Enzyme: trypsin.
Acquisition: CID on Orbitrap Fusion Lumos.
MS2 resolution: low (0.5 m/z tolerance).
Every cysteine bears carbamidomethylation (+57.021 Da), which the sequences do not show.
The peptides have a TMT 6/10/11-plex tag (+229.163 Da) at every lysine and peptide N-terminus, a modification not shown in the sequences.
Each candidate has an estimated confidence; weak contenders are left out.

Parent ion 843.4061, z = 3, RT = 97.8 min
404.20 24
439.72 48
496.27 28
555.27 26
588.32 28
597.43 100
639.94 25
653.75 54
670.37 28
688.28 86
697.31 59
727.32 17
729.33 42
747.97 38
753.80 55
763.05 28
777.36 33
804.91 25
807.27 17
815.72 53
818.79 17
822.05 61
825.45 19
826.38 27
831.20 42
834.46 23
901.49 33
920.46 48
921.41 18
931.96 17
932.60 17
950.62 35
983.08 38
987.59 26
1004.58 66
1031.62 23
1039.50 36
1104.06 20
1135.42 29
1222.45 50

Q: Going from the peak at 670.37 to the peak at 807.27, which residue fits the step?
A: The interval measures 136.90 and matches histidine (H), residue mass 137.06.

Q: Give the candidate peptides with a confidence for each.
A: {"IPDDHAISDLSMYNYIEM(+15.99)R": 0.99}

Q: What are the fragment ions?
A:
b9 2+	597.43
y7	1004.58
b11 2+ or y17 3+	697.31
b10 2+	653.75
y9	1222.45
b6 2+	439.72
y18 3+	729.33
b15 2+	983.08
b16 2+	1039.50
b14 2+	901.49
y8	1135.42
b12 2+	763.05
b9-H2O 2+	588.32
b4	670.37
b7 2+	496.27
b3	555.27
y16 2+	987.59
b5 2+	404.20
b17 2+	1104.06
b5	807.27
y5	727.32

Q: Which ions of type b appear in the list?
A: b3, b4, b5, b6, b7, b9, b10, b12, b14, b15, b16 and b17.

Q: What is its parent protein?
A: Kynurenine 3-monooxygenase (Kmo, Q91WN4), residues 350 to 368.

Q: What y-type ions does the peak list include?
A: y5, y7, y8, y9, y16 and y18.

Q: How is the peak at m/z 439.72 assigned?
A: That's b6 2+ at m/z 439.72, in other words the first 6 residues (IPDDHA), charge 2+.